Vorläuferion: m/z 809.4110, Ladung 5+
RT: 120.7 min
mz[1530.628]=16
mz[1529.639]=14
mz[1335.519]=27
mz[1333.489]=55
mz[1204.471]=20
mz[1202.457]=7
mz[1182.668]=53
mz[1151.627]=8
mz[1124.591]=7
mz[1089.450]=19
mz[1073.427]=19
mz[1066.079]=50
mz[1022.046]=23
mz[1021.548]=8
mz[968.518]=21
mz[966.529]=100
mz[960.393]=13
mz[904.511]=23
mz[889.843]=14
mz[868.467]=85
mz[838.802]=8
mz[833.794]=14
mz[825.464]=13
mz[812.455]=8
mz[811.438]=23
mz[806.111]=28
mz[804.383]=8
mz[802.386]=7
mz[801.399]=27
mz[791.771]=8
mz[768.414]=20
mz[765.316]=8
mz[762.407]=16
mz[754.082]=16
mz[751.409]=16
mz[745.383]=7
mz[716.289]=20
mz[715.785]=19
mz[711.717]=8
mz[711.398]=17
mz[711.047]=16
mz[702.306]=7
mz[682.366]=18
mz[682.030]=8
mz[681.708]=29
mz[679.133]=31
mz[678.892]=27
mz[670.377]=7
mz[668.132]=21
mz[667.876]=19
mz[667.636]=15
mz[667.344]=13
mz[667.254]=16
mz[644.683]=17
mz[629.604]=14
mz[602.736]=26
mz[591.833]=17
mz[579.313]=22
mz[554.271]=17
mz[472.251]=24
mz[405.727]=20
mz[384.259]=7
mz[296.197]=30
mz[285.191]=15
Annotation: 472.251 = y4, 405.727 = y7++, 1182.668 = y10, 591.833 = y10++, 751.409 = y13++, 868.467 = y15++, 579.313 = y15+++, 966.529 = y17++, 644.683 = y17+++, 1066.079 = y19++, 711.047 = y19+++, 1151.627 = y20++, 838.802 = y22+++, 702.306 = b6, 960.393 = b8, 1089.450 = b9, 1204.471 = b10, 602.736 = b10++, 1333.489 = b11, 667.254 = b11++, 715.785 = b12++, 1529.639 = b13, 765.316 = b13++, 802.386 = b21+++, 811.438 = y14-NH3++, 1021.548 = y18-H2O++, 1022.046 = y18-NH3++, 285.191 = internal IK[Carbamyl], 296.197 = internal PVV, 384.259 = internal VIK[Carbamyl], 554.271 = internal PHYGV, 716.289 = b12++ M+1
Sequences that fit: {"MPTKEDEEEDEPVVIK[Carbamyl]AQPVPHYGVPFKPQIPEAR": 0.90}
Mods: carbamylation on K16; Molecular formula: C181H280N46O57S; Calculated monoisotopic mass: 4042.0146 Da; Share of listed intensity explained: 60%; Cleavages seen: 16 of 34; Source protein: Targeting protein for Xklp2 (TPX2, Q9ULW0); Precursor neutral mass: 4042.019 Da; Order taken from the database: M1-D6, V14-I15, A17-Q18, P19-V20, Y23-V25, P26-K28, P29-I31, P32-R35

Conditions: The sample is from Homo sapiens. Sample details: strain: LoVo. Proteins were digested with trypsin. How were the ions fragmented? By HCD.